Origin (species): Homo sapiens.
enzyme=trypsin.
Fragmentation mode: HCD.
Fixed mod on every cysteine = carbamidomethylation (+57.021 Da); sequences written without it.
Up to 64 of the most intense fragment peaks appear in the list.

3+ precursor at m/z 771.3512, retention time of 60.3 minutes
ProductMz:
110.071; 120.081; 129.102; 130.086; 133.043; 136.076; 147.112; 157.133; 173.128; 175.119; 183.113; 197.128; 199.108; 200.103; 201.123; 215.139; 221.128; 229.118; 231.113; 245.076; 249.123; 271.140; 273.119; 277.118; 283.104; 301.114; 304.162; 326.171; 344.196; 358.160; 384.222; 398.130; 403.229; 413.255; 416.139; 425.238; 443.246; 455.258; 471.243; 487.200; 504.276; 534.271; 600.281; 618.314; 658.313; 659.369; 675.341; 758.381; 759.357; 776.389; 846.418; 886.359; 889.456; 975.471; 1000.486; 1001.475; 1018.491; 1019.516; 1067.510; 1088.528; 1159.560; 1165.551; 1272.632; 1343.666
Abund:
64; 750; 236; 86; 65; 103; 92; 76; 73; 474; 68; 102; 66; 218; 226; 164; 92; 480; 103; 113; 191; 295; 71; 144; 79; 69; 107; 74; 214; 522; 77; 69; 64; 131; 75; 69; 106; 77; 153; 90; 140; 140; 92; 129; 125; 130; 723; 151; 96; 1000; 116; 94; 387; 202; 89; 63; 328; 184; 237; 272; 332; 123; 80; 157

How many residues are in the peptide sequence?
The peptide is 20 residues long.

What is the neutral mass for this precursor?
The neutral mass is 2311.032 Da, from (m/z − 1.00728) × 3.

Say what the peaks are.
175.119 y1
304.162 y2
403.229 y3
504.276 y4
618.314 y5
675.341 y6
776.389 y7
229.118 b2
358.160 b3
471.243 b4
600.281 b5
658.313 y6-NH3
758.381 y7-H2O
759.357 y7-NH3
201.123 a2
443.246 a4
197.128 IT-H2O internal
215.139 IT internal
221.128 TF-CO internal
231.113 TF-H2O internal
245.076 DE internal
249.123 TF internal
273.119 TGN internal
277.118 FE internal
283.104 EGN-H2O internal
301.114 EGN internal
416.139 EGND internal
487.200 DEIE internal
120.081 F immonium
133.043 C(cam) immonium

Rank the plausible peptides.
LDEIEGNDCTFEITGNTVER (confidence 99%)

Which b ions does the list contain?
b2, b3, b4 and b5.

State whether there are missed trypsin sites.
None were missed.